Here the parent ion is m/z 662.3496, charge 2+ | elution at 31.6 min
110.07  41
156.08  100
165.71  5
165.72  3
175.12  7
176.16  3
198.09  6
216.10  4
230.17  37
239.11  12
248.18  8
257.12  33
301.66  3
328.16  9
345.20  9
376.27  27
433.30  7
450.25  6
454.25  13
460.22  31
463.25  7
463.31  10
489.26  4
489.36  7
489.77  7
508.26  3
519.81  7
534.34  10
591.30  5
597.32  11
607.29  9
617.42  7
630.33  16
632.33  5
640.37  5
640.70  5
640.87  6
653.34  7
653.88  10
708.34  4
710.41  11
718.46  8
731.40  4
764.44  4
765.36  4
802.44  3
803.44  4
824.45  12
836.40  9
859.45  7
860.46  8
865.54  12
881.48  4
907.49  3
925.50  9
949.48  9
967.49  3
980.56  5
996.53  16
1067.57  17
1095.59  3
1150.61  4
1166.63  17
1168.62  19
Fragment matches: {"156.08": "y1", "110.07": "imm H", "230.17": "intact tag", "257.12": "y2", "1168.62": "b9", "1067.57": "b8", "996.53": "b7", "239.11": "y2-H2O", "824.45": "b5", "710.41": "b4", "597.32": "b3", "925.50": "b6", "328.16": "y3", "653.34": "parent-H2O++", "450.25": "b2", "198.09": "NT-H2O internal", "1150.61": "b9-H2O", "216.10": "NT internal", "907.49": "b6-H2O"}
Putative peptide: [TMT6plex]-GYFLNTAATH
Estimated probability: 99%
Also possible: n/a
Mods: a TMT 6/10/11-plex tag on the N-terminus; Error: +1.9 ppm; Bond coverage: 8 of 9; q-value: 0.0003; Observed mass: 1322.685 Da; Stretches of unproven order: G1-Y2

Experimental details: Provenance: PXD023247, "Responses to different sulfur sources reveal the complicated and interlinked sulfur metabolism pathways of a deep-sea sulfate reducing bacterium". The sample was prepared from Oceanidesulfovibrio marinus. Recorded for this sample: run type: fraction series; strain: CS1; material: cells. Enzyme: trypsin. The measurements used Q Exactive Plus as the mass spectrometer and HCD for fragmentation.